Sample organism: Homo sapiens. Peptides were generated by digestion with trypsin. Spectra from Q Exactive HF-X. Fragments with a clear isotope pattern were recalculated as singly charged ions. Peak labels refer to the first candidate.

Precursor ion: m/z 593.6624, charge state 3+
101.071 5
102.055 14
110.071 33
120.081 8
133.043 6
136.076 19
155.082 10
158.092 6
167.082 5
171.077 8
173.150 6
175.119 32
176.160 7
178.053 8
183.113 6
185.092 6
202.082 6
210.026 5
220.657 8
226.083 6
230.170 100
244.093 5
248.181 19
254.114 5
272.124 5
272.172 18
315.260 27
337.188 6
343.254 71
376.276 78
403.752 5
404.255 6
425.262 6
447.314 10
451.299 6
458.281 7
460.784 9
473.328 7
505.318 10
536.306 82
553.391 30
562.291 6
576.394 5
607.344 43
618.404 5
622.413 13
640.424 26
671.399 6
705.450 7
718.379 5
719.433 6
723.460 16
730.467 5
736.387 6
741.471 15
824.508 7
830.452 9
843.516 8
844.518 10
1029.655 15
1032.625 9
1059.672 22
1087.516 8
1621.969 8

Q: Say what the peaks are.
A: 376.28: y1; 536.31: y2; 607.34: y3; 736.39: y4; 343.25: b1; 553.39: b3; 640.42: b4; 741.47: b5; 718.38: y4-H2O; 622.41: b4-H2O; 723.46: b5-H2O; 824.51: b6-H2O; 315.26: a1; 202.08: int SN; 226.08: int NE-H2O; 244.09: int NE; 102.06: imm(E); 133.04: imm(C(cam)); 230.17: tag ion

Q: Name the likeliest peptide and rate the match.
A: (+229.16)-LPLSTTSNEAC(+57.02)K(+229.16)
Estimated confidence: high

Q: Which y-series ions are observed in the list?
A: y1, y2, y3 and y4.